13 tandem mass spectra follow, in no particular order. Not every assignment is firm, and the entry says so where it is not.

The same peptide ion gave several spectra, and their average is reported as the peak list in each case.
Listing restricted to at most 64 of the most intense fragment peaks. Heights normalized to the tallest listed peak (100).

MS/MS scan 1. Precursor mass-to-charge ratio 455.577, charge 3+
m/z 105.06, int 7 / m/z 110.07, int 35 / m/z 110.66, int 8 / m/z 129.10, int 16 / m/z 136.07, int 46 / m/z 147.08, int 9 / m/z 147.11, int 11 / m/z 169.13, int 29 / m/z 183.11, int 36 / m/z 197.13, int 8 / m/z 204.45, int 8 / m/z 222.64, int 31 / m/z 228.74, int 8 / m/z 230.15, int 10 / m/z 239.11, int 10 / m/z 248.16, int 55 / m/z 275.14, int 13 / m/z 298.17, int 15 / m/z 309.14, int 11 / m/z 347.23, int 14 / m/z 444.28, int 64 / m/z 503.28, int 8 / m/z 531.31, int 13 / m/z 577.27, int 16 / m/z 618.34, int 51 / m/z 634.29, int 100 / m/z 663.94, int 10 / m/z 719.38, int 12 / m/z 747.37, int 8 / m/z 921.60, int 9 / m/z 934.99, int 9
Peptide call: E[Glu->pyro-Glu]VTHQGLSSPVTK
P(correct): 99%
Molecular formula: C59H97N17O20
Peaks accounted for: 634.29: b_6 | 444.28: y_4 | 248.16: y_2 | 618.34: y_6 | 183.11: a_2 | 110.07: immonium H | 222.64: y_4++ | 169.13: internal PV-CO | 129.10: y_1-H2O | 577.27: b_5 | 298.17: internal PVT | 347.23: y_3 | 531.31: y_5 | 719.38: a_7 | 309.14: b_6-NH3++ | 147.11: y_1 | 230.15: y_2-H2O | 239.11: internal TH | 197.13: internal PV | 747.37: b_7

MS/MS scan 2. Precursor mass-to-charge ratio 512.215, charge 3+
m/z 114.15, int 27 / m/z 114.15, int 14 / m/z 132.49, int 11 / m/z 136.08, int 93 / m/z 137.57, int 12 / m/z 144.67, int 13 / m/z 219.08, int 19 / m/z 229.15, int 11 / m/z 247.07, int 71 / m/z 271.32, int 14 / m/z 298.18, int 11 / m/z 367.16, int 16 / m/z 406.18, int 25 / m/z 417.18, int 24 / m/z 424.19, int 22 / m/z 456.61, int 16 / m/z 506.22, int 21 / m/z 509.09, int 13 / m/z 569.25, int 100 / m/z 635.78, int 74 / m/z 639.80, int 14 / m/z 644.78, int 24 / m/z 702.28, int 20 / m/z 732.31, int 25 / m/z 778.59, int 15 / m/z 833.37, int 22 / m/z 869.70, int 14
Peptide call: MDPADTATYYC[Carbamidomethyl]AR
P(correct): 90%
Molecular formula: C64H95N17O23S2
Peaks accounted for: 569.25: y_4 | 136.08: immonium Y | 635.78: y_11-H2O++ | 247.07: b_2 | 406.18: y_3 | 732.31: y_5 | 644.78: y_11++ | 417.18: y_6++ | 833.37: y_6 | 506.22: parent-H2O+++ | 702.28: b_7 | 219.08: a_2

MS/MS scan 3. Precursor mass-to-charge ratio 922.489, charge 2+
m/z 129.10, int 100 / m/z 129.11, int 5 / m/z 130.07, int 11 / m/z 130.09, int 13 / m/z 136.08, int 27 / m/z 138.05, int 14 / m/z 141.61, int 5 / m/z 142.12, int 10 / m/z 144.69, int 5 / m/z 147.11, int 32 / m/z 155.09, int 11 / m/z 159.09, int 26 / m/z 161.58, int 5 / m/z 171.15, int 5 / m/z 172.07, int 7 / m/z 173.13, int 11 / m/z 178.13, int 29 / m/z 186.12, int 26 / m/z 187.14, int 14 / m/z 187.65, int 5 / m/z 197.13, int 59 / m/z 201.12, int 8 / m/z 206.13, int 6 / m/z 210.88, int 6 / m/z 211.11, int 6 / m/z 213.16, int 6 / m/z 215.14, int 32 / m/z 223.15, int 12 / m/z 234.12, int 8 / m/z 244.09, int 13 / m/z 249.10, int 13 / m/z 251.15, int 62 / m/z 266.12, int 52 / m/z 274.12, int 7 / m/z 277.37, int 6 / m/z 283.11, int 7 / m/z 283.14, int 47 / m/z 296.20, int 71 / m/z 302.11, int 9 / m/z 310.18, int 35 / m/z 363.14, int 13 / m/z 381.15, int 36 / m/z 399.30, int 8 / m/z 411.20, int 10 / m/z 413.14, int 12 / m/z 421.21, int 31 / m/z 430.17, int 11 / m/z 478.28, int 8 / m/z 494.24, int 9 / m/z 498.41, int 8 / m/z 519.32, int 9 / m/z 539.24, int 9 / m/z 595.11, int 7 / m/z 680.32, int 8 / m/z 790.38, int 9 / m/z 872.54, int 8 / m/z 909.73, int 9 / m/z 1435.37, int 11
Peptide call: LTVLHQDWLNGKEYK
P(correct): 60%
Peaks accounted for: 129.10: y_1-H2O | 296.20: b_3-H2O | 197.13: b_2-H2O | 381.15: internal HQD | 310.18: y_2 | 147.11: y_1 | 215.14: b_2 | 421.21: y_3-H2O | 136.08: immonium Y | 159.09: immonium W | 187.14: a_2 | 130.09: y_1-NH3 | 430.17: internal QDW | 494.24: internal LHQD | 478.28: internal VLHQ

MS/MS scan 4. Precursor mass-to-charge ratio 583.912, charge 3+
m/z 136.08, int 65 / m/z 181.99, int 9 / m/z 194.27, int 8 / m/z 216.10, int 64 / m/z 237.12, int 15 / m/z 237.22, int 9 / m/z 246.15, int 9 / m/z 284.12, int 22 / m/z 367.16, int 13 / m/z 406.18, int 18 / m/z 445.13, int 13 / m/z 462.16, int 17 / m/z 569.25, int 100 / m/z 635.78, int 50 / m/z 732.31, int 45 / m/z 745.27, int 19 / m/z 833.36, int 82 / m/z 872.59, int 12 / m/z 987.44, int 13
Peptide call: TNMDPADTATYYC[Carbamidomethyl]AR
P(correct): 99%
Molecular formula: C72H108N20O27S2
Peaks accounted for: 569.25: y_4 | 833.36: y_6 | 136.08: immonium Y | 216.10: b_2 | 635.78: y_11-H2O++ | 732.31: y_5 | 284.12: internal DPA | 745.27: b_7 | 406.18: y_3 | 462.16: b_4 | 987.44: y_8-H2O | 445.13: b_4-NH3 | 246.15: y_2

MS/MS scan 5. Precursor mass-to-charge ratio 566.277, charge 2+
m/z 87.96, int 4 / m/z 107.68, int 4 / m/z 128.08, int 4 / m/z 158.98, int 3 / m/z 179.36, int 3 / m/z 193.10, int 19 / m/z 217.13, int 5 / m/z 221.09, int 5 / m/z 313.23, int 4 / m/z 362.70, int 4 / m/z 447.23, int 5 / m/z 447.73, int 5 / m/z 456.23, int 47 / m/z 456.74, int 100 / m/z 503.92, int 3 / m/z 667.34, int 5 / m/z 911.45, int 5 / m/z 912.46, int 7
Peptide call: GYPFTFGGGTK
P(correct): 60%
Peaks accounted for: 456.23: y_9++ | 193.10: a_2 | 911.45: y_9 | 667.34: y_7 | 221.09: b_2 | 447.73: y_9-NH3++ | 447.23: y_9-H2O++

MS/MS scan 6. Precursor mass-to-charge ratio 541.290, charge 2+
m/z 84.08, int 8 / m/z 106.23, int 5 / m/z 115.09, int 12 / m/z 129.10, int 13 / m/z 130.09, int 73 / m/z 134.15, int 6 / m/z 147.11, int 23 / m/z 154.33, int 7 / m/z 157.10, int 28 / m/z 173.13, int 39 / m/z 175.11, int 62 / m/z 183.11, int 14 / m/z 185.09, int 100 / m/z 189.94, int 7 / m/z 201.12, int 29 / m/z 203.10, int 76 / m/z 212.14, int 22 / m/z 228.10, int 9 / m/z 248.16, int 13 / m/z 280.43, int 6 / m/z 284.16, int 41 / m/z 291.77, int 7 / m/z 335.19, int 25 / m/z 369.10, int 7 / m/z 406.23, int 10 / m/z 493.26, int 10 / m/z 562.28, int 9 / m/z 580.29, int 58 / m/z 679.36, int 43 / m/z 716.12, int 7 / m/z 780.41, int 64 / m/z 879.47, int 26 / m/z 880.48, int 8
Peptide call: TTVTVSSASTK
P(correct): 99%
Molecular formula: C44H80N12O19
Peaks accounted for: 185.09: b_2-H2O | 203.10: b_2 | 130.09: y_1-NH3 | 780.41: y_8 | 175.11: a_2 | 580.29: y_6 | 679.36: y_7 | 284.16: b_3-H2O | 173.13: internal TV-CO | 201.12: internal TV | 879.47: y_9 | 335.19: y_3 | 147.11: y_1 | 183.11: internal TV-H2O | 129.10: y_1-H2O | 248.16: y_2 | 406.23: y_4 | 493.26: y_5 | 562.28: y_6-H2O | 84.08: immonium K-NH3 | 880.48: y_9 M+1

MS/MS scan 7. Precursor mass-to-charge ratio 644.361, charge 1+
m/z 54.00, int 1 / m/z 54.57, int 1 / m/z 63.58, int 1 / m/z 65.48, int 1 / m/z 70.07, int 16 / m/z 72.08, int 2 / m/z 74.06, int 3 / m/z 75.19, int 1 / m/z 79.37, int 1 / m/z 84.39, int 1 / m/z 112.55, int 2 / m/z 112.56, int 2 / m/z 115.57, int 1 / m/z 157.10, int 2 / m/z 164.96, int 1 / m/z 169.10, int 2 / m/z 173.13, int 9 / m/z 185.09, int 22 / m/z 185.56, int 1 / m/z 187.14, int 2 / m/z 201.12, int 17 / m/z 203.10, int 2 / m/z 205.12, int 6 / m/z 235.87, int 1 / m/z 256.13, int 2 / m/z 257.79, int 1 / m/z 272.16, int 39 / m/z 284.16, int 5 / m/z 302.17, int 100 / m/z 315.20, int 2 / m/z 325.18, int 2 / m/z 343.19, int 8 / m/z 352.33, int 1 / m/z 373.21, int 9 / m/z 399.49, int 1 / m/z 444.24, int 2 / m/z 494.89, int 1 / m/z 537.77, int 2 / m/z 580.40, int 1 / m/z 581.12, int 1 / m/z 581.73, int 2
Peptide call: TVAAPSV
P(correct): 99%
Molecular formula: C28H49N7O10
Peaks accounted for: 302.17: y_3 | 272.16: b_3 | 185.09: internal PS | 201.12: b_2 | 70.07: immonium P | 173.13: a_2 | 373.21: y_4 | 343.19: b_4 | 205.12: y_2 | 284.16: y_3-H2O | 74.06: a_1 | 72.08: immonium V | 325.18: b_4-H2O | 256.13: internal APS | 315.20: a_4 | 169.10: internal AP | 157.10: internal PS-CO | 444.24: y_5

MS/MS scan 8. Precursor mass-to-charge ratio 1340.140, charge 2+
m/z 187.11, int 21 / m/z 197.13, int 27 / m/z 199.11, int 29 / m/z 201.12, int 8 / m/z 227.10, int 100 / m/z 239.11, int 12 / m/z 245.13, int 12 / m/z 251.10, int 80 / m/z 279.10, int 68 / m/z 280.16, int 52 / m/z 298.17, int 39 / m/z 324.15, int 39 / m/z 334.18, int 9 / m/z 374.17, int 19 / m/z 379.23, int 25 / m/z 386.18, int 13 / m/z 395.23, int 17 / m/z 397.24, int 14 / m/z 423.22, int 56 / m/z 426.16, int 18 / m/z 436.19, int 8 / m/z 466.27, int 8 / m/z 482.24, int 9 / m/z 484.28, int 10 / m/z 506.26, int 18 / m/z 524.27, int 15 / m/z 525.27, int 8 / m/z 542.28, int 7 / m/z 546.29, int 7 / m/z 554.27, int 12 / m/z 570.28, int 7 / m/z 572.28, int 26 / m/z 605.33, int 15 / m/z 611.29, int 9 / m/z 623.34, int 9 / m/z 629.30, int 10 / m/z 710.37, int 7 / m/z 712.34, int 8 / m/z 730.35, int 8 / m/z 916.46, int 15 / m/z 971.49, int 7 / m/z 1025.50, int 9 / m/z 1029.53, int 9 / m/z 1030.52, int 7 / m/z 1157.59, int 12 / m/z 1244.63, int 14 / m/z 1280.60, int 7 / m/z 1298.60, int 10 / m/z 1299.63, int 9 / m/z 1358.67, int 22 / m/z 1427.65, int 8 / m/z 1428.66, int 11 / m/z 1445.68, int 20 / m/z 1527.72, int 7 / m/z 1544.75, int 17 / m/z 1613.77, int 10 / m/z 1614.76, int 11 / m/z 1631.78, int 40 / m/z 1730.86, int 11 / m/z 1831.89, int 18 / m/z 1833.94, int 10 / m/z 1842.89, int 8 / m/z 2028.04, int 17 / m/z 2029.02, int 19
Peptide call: DYFPEPVTVSWNSGALTSGVHTFPA
P(correct): 99%
Molecular formula: C124H175N29O38
Peaks accounted for: 251.10: a_2 | 279.10: b_2 | 423.22: internal PEPV | 280.16: internal PVT-H2O | 1631.78: y_16 | 298.17: internal PVT | 324.15: internal PEP | 572.28: y_5 | 1358.67: y_14 | 187.11: y_2 | 374.17: internal FPE | 1831.89: y_18 | 426.16: b_3 | 1544.75: y_15 | 916.46: y_9 | 524.27: internal PEPVT | 397.24: internal PVTV | 1244.63: y_13 | 386.18: internal HTF | 1157.59: y_12 | 554.27: y_5-H2O | 1614.76: y_16-NH3 | 1730.86: y_17 | 484.28: internal PVTVS | 1613.77: y_16-H2O | 334.18: y_3 | 623.34: internal PEPVTV | 1029.53: y_10 | 525.27: internal PEPVT M+1 | 710.37: y_7-H2O | 1527.72: y_15-NH3 | 1030.52: y_10 M+1

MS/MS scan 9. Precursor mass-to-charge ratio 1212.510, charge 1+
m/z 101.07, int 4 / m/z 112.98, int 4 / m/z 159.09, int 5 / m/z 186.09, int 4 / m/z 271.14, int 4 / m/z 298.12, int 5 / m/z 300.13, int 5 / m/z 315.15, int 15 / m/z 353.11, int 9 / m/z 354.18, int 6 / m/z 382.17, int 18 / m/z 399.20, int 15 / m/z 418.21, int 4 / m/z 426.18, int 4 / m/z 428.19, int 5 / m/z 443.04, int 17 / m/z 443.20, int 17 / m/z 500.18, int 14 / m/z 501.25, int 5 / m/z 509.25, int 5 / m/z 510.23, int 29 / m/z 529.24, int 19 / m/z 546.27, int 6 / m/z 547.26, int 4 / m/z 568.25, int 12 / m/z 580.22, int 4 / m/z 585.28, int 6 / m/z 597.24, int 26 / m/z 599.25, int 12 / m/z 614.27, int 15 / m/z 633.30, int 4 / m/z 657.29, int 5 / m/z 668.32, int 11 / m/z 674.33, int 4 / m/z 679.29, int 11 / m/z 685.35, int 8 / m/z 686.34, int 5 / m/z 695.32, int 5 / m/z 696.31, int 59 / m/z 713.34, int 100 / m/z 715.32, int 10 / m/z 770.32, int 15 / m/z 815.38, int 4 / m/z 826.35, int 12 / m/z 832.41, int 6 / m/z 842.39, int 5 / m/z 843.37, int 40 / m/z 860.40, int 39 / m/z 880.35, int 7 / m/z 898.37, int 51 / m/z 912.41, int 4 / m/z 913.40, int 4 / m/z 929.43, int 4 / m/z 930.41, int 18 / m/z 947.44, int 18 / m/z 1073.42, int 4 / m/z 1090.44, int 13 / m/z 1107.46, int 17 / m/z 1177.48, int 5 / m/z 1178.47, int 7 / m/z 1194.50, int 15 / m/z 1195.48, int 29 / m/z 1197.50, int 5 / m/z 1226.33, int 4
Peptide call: WQQGNVFSC[Carbamidomethyl]S
P(correct): 99%
Molecular formula: C52H73N15O17S
Peaks accounted for: 713.34: b_6 | 696.31: b_6-NH3 | 898.37: y_8 | 843.37: b_7-NH3 | 860.40: b_7 | 1195.48: parent-NH3 | 597.24: b_5-NH3 | 947.44: b_8 | 930.41: b_8-NH3 | 1107.46: b_9 | 443.20: b_3 | 770.32: y_7 | 315.15: b_2 | 399.20: internal QGNV | 614.27: b_5 | 1194.50: parent-H2O | 500.18: y_4 | 1090.44: b_9-NH3 | 599.25: y_5 | 353.11: y_3 | 685.35: a_6 | 880.35: y_8-H2O | 832.41: a_7 | 159.09: immonium W | 695.32: b_6-H2O | 300.13: internal QGN | 428.19: internal QQGN | 842.39: b_7-H2O | 418.21: internal GNVF | 929.43: b_8-H2O | 101.07: immonium Q | 271.14: internal GNV | 186.09: internal QG

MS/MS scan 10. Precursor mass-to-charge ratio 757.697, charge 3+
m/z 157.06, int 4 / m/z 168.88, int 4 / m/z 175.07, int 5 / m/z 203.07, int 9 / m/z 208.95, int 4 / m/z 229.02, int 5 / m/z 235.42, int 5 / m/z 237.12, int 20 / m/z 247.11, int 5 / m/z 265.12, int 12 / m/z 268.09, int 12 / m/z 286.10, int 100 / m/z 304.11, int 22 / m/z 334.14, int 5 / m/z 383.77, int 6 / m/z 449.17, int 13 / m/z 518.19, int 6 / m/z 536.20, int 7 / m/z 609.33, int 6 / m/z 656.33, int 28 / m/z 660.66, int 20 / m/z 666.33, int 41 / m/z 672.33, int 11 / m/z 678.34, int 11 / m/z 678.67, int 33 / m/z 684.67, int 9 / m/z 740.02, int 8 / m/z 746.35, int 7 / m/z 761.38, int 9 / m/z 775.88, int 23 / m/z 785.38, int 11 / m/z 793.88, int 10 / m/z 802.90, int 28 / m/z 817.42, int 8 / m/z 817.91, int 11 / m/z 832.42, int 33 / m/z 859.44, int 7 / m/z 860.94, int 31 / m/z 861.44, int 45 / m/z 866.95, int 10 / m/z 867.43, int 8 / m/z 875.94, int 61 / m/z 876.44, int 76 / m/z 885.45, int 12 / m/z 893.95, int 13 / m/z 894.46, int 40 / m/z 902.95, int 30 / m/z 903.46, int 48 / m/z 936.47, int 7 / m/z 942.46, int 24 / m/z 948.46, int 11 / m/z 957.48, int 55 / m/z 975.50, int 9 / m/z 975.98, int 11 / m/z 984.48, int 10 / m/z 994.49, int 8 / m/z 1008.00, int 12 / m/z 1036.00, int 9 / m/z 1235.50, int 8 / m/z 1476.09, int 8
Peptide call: DSTYSLSSTLTLSKADYEK[Hex]
P(correct): 90%
Molecular formula: C97H155N21O41
Peaks accounted for: 286.10: b_3-H2O | 903.46: y_15++ M+1 | 902.95: y_15++ | 802.90: y_13++ | 304.11: b_3 | 893.95: y_15-H2O++ | 449.17: b_4-H2O | 984.48: y_16++ | 203.07: b_2 | 859.44: y_14++ | 536.20: b_5-H2O | 175.07: a_2

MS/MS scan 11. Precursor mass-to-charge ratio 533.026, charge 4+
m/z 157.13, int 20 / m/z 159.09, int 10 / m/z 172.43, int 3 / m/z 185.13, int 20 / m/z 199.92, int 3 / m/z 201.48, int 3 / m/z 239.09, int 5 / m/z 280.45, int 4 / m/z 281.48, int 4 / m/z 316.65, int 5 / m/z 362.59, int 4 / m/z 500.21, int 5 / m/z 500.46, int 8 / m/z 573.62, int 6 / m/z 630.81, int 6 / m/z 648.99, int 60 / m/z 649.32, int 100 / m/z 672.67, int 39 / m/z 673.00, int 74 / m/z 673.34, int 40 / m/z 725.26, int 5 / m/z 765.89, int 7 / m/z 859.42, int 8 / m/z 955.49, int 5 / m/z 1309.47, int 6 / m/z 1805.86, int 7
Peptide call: LADIWWDDKKHYNPSLK
P(correct): 60%
Peaks accounted for: 649.32: y_15+++ M+1 | 673.00: y_16+++ M+1 | 648.99: y_15+++ | 673.34: y_16+++ M+2 | 672.67: y_16+++ | 185.13: b_2 | 157.13: a_2 | 159.09: immonium W | 765.89: y_12++

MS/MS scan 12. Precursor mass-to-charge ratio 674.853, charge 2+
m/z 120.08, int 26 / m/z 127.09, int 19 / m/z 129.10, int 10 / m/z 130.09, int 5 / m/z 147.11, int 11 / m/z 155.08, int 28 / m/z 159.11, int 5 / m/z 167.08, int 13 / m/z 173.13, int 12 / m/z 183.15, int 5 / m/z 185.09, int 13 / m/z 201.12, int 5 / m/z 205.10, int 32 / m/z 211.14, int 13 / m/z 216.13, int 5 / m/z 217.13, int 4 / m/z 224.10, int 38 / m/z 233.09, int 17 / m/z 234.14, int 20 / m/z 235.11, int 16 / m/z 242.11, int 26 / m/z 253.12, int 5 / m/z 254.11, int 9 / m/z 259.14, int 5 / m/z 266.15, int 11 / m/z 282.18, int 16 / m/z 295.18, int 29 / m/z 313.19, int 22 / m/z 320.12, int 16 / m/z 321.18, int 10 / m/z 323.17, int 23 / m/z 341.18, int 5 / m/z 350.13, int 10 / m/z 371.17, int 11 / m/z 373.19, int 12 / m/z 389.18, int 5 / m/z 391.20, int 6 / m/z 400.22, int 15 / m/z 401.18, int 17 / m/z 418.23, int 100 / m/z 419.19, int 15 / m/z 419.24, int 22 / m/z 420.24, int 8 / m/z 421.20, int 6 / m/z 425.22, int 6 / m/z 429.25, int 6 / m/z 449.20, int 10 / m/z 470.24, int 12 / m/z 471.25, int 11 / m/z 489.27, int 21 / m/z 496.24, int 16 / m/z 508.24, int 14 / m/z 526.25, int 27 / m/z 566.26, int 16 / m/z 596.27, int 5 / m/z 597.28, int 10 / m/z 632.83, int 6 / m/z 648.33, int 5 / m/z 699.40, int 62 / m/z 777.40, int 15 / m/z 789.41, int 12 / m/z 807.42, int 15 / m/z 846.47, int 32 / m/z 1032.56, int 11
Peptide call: GPSVFPLAPSSK[Hex]
P(correct): 90%
Molecular formula: C61H97N13O21
Peaks accounted for: 224.10: b_3-H2O | 155.08: b_2 | 120.08: immonium F | 242.11: b_3 | 323.17: b_4-H2O | 313.19: a_4 | 127.09: a_2 | 496.24: y_8-NH3++ | 470.24: b_5-H2O | 341.18: b_4

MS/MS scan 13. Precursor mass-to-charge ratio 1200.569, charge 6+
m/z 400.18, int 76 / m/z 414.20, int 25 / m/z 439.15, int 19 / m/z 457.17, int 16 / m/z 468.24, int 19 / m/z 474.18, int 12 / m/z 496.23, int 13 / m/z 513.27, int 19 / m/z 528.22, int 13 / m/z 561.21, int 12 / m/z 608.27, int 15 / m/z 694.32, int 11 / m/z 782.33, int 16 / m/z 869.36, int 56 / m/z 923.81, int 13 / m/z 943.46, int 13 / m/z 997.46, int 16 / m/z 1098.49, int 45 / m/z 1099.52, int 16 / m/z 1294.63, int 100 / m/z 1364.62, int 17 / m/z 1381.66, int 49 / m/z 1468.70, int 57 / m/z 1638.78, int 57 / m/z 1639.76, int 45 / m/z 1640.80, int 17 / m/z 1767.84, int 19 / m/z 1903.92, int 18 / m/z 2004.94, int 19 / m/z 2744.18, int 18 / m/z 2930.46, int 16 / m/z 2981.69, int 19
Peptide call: VDNALQSGNSQESVTEQDSKDSTYSLSSTLTLSKADYEKHKVYAC[Carbamidomethyl]EVTHQGLSSPVTKSFNRGEC[Carbamidomethyl]
P(correct): 60%
Peaks accounted for: 1294.63: y_11 | 400.18: b_4 | 1638.78: y_15 | 1468.70: y_13 | 869.36: y_7 | 1381.66: y_12 | 1639.76: y_15 M+1 | 1098.49: y_9 | 414.20: internal DNAL | 513.27: b_5 | 2004.94: y_18 | 1903.92: y_17 | 1364.62: y_12-NH3 | 997.46: y_8 | 782.33: y_6 | 1099.52: y_9 M+1 | 943.46: y_17-H2O++ | 496.23: b_5-NH3 | 474.18: internal TEQD

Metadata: Peptides were fragmented with HCD.